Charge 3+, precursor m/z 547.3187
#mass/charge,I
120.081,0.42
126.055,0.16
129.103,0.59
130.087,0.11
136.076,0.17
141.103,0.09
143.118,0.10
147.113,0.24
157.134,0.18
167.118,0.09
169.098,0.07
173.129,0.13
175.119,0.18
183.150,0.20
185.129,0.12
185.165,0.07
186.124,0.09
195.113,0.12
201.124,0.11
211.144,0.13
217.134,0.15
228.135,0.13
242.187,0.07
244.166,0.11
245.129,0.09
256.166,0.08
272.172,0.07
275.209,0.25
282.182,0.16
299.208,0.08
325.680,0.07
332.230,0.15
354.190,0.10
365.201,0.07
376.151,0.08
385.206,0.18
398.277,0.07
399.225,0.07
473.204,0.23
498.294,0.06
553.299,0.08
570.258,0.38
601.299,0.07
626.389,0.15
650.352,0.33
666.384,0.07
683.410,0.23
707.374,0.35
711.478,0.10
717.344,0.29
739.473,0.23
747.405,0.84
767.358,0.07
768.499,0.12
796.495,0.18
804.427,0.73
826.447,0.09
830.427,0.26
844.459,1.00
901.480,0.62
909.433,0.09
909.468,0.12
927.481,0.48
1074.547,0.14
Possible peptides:
1. LK[Carbamidomethyl]VLDGIPPPYDKK (confidence 50%)
2. [Carbamidomethyl]-LKVLDGIPPPYDKK (confidence 25%)
The doubt is over which residue is modified.
What each peak is for the first candidate: 129.10 y1-H2O; 130.09 y1-NH3; 136.08 imm(Y); 141.10 b2-H2O(2+); 147.11 y1; 275.21 y2; 282.18 b2-NH3; 299.21 b2; 325.68 y5(2+); 365.20 y6-H2O(2+); 376.15 internal-PYD; 398.28 b3; 399.23 internal-LDGI; 473.20 internal-PPYD; 553.30 y4; 570.26 internal-PPPYD; 601.30 internal-PPYDK; 626.39 b5; 650.35 y5; 666.38 b6-NH3; 683.41 b6; 747.41 y6; 768.50 a7; 796.50 b7; 826.45 y7-H2O; 844.46 y7

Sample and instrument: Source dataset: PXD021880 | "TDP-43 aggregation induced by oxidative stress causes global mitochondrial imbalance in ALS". The specimen is from Mus musculus. Protein digestion was performed with trypsin. Note that the instrument was Q Exactive HF. Fragment peaks have been charge-reduced to 1+ wherever their charge could be determined.